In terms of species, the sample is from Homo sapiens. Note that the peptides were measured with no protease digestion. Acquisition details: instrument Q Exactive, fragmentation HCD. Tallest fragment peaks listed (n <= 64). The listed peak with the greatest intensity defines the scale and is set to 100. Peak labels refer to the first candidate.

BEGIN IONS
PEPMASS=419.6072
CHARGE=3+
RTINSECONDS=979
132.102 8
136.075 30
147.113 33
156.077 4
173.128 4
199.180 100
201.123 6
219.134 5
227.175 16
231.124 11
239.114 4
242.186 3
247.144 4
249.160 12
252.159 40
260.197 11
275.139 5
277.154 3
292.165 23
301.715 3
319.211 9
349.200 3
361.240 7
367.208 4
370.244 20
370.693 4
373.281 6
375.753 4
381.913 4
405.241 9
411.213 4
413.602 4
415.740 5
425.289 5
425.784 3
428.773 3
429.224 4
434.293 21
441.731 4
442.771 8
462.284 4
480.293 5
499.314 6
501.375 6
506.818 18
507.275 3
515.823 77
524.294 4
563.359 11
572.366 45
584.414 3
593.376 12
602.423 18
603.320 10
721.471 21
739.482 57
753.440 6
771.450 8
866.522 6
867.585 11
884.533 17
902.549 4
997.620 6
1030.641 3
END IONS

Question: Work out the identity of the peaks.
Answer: 147.113 is y(1) | 260.197 is y(2) | 373.281 is y(3) | 501.375 is y(4) | 602.423 is y(5) | 301.715 is y(5) 2+ | 739.482 is y(6) | 370.244 is y(6) 2+ | 867.585 is y(7) | 434.293 is y(7) 2+ | 1030.641 is y(8) | 515.823 is y(8) 2+ | 572.366 is y(9) 2+ | 381.913 is y(9) 3+ | 227.175 is b(2) | 884.533 is b(7) | 442.771 is b(7) 2+ | 997.620 is b(8) | 499.314 is b(8) 2+ | 242.186 is y(2)-H2O | 584.414 is y(5)-H2O | 721.471 is y(6)-H2O | 361.240 is y(6)-H2O 2+ | 425.289 is y(7)-H2O 2+ | 506.818 is y(8)-H2O 2+ | 563.359 is y(9)-H2O 2+ | 866.522 is b(7)-H2O | 199.180 is a(2) | 413.602 is precursor-H2O 3+ | 239.114 is int(HT) | 249.160 is int(IY-CO) | 277.154 is int(IY) | 292.165 is int(YK) | 349.200 is int(KHT-H2O) | 367.208 is int(KHT) | 429.224 is int(YKH) | 480.293 is int(HTKL) | 136.075 is Imm-Y

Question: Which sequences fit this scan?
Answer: {"LIYKHTKLLK": 0.99}